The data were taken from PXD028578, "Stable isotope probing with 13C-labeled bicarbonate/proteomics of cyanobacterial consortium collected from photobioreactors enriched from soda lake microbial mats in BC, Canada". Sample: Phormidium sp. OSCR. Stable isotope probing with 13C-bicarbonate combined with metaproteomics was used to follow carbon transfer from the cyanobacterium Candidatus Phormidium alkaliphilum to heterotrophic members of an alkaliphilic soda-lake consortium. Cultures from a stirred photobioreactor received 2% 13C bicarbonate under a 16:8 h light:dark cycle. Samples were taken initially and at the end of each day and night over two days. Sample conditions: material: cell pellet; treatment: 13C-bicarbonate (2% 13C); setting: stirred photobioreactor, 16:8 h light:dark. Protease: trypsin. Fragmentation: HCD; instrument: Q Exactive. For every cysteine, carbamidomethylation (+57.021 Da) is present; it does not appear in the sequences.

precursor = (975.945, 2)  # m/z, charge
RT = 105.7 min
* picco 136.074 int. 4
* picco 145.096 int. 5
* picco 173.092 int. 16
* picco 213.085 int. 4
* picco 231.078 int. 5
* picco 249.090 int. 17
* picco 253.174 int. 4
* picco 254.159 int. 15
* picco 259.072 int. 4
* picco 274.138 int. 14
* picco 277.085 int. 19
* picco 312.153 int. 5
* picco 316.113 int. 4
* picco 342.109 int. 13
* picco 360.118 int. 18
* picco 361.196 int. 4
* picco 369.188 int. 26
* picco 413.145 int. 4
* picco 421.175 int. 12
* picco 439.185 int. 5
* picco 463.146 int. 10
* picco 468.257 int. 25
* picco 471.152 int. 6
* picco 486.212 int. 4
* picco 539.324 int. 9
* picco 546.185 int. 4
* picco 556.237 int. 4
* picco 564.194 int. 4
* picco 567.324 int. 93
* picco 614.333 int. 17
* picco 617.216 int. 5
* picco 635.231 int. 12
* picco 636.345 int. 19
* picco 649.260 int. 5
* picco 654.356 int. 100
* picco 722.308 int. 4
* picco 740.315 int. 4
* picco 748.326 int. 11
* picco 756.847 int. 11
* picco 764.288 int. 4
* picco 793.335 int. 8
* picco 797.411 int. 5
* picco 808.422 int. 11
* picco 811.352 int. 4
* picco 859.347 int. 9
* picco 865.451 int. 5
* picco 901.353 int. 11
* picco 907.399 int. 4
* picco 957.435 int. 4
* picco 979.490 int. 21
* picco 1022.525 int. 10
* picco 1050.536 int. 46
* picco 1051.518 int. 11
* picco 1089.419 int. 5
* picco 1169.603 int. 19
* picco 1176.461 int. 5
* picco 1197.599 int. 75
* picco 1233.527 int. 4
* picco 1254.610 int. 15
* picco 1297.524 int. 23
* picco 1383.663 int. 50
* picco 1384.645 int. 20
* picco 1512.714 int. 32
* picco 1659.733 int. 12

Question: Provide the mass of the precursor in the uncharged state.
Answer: Take the m/z, subtract 1.00728, multiply what remains by 2, and you get 1949.875 Da.

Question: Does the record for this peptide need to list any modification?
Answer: Yes, the peptide carries oxidation on M16.

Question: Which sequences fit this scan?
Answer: RPDVVSPGGNAFGEEM(ox)TAT 99%

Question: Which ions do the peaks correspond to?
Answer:
- y4, 439.185
- y8, 901.353
- y13, 1297.524
- b2, 254.159
- b3, 369.188
- b4, 468.257
- b5, 567.324
- b6, 654.356
- b8, 808.422
- b9, 865.451
- b10, 979.490
- b11, 1050.536
- b12, 1197.599
- b13, 1254.610
- b14, 1383.663
- b15, 1512.714
- b15++, 756.847
- b16, 1659.733
- y2-H2O, 173.092
- y3-H2O, 274.138
- y4-H2O, 421.175
- y13-CH4SO, 1233.527
- b6-H2O, 636.345
- b18-H2O++, 907.399
- a12, 1169.603
- internal-PD, 213.085
- internal-M(ox)T-H2O, 231.078
- internal-M(ox)T, 249.090
- internal-EM(ox)-H2O, 259.072
- internal-EM(ox), 277.085
- internal-PDV, 312.153
- internal-GEE, 316.113
- internal-GEEM(ox), 463.146